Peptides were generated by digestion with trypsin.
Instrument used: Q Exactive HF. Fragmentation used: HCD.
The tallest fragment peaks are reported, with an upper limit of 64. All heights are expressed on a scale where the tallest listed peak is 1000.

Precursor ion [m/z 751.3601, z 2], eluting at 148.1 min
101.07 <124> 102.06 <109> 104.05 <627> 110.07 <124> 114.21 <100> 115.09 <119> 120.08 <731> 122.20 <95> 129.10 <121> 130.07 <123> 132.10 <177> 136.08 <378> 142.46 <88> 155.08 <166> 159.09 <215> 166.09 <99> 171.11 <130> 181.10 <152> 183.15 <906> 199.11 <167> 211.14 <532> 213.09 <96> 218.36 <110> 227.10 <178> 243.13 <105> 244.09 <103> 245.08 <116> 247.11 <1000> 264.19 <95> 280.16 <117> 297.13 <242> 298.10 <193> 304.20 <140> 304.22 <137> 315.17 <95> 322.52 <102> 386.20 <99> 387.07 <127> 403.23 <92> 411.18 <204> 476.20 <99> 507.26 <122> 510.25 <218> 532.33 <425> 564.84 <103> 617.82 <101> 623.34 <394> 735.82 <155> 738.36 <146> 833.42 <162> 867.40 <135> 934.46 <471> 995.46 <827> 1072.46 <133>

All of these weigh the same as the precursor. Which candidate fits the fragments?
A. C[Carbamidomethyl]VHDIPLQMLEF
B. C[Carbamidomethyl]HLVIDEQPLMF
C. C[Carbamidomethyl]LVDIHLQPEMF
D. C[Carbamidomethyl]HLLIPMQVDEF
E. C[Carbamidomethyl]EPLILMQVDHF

B

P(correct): 99%
Fragment ions:
- 101.07: imm. Q
- 102.06: imm. E
- 104.05: imm. M
- 110.07: imm. H
- 120.08: imm. F
- 166.09: y1+
- 297.13: y2+
- 298.10: b2+
- 411.18: b3+
- 507.26: y4+
- 510.25: b4+
- 623.34: b5+
- 738.36: b6+
- 867.40: b7+
- 995.46: b8+